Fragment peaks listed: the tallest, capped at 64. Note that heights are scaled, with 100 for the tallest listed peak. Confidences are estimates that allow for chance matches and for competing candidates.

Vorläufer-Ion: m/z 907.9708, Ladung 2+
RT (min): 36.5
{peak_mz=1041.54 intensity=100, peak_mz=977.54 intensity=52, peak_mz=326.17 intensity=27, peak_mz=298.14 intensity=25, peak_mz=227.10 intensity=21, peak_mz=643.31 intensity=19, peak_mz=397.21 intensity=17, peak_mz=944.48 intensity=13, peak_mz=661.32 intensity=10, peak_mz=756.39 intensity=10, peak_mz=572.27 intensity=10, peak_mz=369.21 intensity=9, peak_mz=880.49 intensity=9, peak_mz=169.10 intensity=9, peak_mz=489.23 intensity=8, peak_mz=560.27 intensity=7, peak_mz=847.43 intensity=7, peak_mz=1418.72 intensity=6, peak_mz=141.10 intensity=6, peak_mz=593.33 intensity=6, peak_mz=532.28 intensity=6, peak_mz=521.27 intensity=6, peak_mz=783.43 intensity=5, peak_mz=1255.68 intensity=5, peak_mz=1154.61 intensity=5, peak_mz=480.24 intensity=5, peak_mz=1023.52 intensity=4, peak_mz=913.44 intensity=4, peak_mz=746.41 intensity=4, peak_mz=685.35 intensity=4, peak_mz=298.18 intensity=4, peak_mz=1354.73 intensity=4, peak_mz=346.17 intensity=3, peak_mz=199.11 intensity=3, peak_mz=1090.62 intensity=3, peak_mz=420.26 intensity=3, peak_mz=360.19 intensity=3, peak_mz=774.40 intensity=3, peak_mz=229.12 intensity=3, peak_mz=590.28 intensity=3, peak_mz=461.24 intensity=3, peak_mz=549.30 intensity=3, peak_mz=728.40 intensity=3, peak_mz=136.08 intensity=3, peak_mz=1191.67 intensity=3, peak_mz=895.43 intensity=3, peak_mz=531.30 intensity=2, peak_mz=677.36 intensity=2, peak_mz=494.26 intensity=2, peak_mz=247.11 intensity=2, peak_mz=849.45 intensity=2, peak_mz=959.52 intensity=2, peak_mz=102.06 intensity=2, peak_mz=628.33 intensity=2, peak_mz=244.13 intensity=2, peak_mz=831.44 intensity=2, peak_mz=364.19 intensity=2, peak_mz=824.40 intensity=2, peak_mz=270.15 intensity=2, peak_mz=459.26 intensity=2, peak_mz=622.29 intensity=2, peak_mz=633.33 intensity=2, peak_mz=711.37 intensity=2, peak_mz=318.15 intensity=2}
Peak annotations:
imm. E: 102.06
imm. Y: 136.08
a2: 141.10
b2: 169.10
internal PQ(deam)-CO: 199.11
internal PQ(deam): 227.10
internal Q(deam)V: 229.12
a3: 270.15
b3: 298.14
internal PQ(deam)V: 326.17
internal VYT-H2O: 346.17
internal VYT: 364.19
a4: 369.21
b4: 397.21
internal PPPK: 420.26
internal PQ(deam)VY: 489.23
y9++: 521.27
a5: 532.28
internal PPPKE: 549.30
b5: 560.27
internal PQ(deam)VYT: 590.28
y5: 622.29
y11++: 628.33
b6-H2O: 643.31
b6: 661.32
internal PPPKEQ: 677.36
a7: 746.41
b7-H2O: 756.39
b7: 774.40
y7-CH4SO: 783.43
y7: 847.43
y8-CH4SO: 880.49
y8: 944.48
y9-CH4SO: 977.54
y9-H2O: 1023.52
y9: 1041.54
y10-CH4SO: 1090.62
y10: 1154.61
y11-CH4SO: 1191.67
y12-CH4SO: 1354.73
y12: 1418.72
Top hit: APQ(deam)VYTIPPPKEQM(ox)AK (confidence 99%)
Elemental formula: C82H131N19O25S | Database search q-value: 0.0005 | Observed mass: 1813.927 Da

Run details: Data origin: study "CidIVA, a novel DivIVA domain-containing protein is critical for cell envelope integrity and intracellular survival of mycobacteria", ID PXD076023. Conditions of this sample: organism: Mycobacterium smegmatis; material: cell lysate immunoprecipitate; treatment: anti-FLAG pull-down; time: 12 h growth. Enzymatic digestion was performed using trypsin. Peptides were fragmented with HCD and the spectra were recorded on orbitrap.